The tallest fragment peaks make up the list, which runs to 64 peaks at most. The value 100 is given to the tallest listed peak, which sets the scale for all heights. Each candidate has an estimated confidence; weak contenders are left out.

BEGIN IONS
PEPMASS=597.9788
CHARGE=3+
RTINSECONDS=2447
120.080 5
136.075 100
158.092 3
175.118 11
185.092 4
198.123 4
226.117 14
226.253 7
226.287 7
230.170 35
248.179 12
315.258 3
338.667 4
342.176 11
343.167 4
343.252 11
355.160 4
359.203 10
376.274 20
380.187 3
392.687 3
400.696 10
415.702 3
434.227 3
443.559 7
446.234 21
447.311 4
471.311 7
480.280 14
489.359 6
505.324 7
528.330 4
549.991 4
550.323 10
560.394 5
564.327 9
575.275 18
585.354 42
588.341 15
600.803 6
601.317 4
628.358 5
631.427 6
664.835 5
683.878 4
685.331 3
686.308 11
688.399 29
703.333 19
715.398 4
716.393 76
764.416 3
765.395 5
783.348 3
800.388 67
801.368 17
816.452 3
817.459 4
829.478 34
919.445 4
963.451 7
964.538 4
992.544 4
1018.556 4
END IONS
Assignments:
m/z 175.118: y1
m/z 359.203: y3
m/z 446.234: y4
m/z 575.275: y5
m/z 703.333: y6
m/z 800.388: y7
m/z 400.696: y7++
m/z 963.451: y8
m/z 343.252: b1
m/z 471.311: b2
m/z 528.330: b3
m/z 585.354: b4
m/z 716.393: b5
m/z 829.478: b6
m/z 992.544: b7
m/z 158.092: y1-NH3
m/z 342.176: y3-NH3
m/z 686.308: y6-NH3
m/z 343.167: y6-H2O++
m/z 315.258: a1
m/z 688.399: a5
m/z 964.538: a7
m/z 185.092: int. SP
m/z 198.123: int. PQ-CO
m/z 226.117: int. PQ
m/z 355.160: int. PQE
m/z 136.075: imm. Y
m/z 230.170: whole tag
First choice: [TMT6plex]-LQGGMLYPQESPSR - 99%
Modifications: a TMT 6/10/11-plex tag on the N-terminus; Molecular formula: C75[13C]4H127N20[15N]O24S; Precursor error: -2.4 ppm; Explained intensity: 71%; Cleavages seen: 12 of 13; Protein: Beta-glucuronidase (GUSB, P08236); Residues: 23-36; Species: Homo sapiens; Precursor neutral mass: 1790.915 Da; Termini: one end was not made by the enzyme; Stretches of unproven order: P12-S13

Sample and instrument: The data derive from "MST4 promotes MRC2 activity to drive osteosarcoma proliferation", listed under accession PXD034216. Organism of origin: Homo sapiens. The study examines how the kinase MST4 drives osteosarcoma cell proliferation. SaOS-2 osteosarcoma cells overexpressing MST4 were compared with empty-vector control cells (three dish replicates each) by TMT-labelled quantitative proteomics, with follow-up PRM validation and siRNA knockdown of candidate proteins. Conditions of this sample: strain: SaOS-2; material: osteosarcoma cells; tmt mix: MST4 overexpression and empty vector control, three replicates each. enzyme=trypsin. Instrument and fragmentation method: Orbitrap Fusion, HCD.